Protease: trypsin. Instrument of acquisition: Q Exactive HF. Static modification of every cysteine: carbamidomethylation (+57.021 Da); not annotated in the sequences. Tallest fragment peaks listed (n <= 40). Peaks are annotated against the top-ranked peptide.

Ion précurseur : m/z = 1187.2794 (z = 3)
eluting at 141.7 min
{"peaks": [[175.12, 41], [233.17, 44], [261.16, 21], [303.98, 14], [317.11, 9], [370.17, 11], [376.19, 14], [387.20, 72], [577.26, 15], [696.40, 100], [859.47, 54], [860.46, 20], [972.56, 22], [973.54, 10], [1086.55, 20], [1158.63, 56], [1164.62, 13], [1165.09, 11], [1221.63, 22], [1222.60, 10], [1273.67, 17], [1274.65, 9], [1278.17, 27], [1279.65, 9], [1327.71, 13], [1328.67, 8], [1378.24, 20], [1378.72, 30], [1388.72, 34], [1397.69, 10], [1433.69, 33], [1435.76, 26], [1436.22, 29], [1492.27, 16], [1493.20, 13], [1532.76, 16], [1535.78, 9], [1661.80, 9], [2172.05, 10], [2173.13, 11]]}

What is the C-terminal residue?
R, that is, arginine.

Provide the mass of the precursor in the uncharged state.
With 1.00728 as the proton mass, (m/z − 1.00728) × 3 = 3558.816 Da.

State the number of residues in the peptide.
Number of residues: 30.

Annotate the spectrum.
y1 +R (175.12); y3 +PD (387.20); y6 +PLV (696.40); y7 +Y (859.47); y8 +L (972.56); y9 +W (1158.63); y10 +D (1273.67); y11 +C (1433.69); y12 +V (1532.76); y18^2 (1086.55); y19^2 +R (1164.62); y20^2 +N (1221.63); y21^2 +L (1278.17); y22^2 +V (1327.71); y23^2 +T (1378.24); y24^2 +D (1435.76); y25^2 +L (1492.27); y26^2 +S (1535.78); b2 +FL (261.16); b3 +D (376.19); b5 +NS (577.26); b12 (1388.72); y3-NH3 (370.17); a2 (233.17); internal DNS (317.11)

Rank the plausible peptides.
FLDNSLDTVLNRPPGFLQVCDWLYPLVPDR - near certain

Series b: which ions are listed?
b2, b3, b5 and b12.

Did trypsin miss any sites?
None.

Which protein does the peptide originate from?
Spartin (SPART, Q8N0X7), residues 253 to 282.

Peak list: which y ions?
y1, y3, y6, y7, y8, y9, y10, y11, y12, y18, y19, y20, y21, y22, y23, y24, y25 and y26.